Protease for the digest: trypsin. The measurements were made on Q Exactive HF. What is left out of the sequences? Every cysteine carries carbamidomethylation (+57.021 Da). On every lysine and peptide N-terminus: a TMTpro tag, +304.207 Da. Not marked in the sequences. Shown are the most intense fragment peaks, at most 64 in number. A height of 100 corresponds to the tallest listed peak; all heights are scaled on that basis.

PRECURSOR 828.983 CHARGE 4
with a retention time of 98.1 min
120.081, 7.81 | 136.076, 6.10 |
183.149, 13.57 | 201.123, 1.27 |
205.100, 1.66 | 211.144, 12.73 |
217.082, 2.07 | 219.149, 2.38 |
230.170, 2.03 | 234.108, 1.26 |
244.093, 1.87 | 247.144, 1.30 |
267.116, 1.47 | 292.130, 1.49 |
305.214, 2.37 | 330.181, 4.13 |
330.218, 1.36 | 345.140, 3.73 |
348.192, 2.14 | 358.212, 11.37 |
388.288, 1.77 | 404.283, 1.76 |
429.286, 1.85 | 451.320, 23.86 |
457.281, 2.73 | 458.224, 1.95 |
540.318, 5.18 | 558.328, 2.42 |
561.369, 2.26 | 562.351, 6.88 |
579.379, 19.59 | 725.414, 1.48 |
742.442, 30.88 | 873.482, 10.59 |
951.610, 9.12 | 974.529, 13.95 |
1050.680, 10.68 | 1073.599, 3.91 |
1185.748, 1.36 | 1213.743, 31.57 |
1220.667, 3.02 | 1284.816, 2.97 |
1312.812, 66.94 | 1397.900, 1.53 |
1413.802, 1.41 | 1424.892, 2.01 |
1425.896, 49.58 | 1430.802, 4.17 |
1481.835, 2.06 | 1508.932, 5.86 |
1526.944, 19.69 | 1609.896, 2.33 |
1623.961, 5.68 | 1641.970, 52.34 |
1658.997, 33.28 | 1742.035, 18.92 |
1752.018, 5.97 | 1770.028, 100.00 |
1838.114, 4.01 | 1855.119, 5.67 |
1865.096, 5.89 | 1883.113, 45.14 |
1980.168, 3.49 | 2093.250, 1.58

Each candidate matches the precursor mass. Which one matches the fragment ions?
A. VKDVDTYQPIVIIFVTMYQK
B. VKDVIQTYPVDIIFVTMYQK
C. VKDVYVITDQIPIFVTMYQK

Which one? C, VKDVYVITDQIPIFVTMYQK.

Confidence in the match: 0.99
Interpreted peaks: 120.081 = imm F, 136.076 = imm Y, 183.149 = int. IP-CO, 201.123 = int. VT, 211.144 = int. IP, 217.082 = int. TD, 219.149 = int. FV-CO, 244.093 = int. DQ, 247.144 = int. FV, 292.130 = int. YQ, 305.214 = intact tag, 330.181 = int. FVT-H2O, 345.140 = int. TDQ, 348.192 = int. FVT, 358.212 = int. PIF, 404.283 = b1, 451.320 = y1, 457.281 = int. PIFV, 458.224 = int. ITDQ, 558.328 = int. PIFVT, 561.369 = y2-H2O, 562.351 = y2-NH3, 579.379 = y2, 725.414 = y3-NH3, 742.442 = y3, 873.482 = y4, 951.610 = b3, 974.529 = y5, 1050.680 = b4, 1073.599 = y6, 1185.748 = a5, 1213.743 = b5, 1220.667 = y7, 1284.816 = a6, 1312.812 = b6, 1397.900 = a7, 1425.896 = b7, 1430.802 = y9, 1508.932 = b8-H2O, 1526.944 = b8, 1623.961 = b9-H2O, 1641.970 = b9, 1742.035 = a10, 1752.018 = b10-H2O, 1770.028 = b10, 1855.119 = a11, 1865.096 = b11-H2O, 1883.113 = b11, 1980.168 = b12, 2093.250 = b13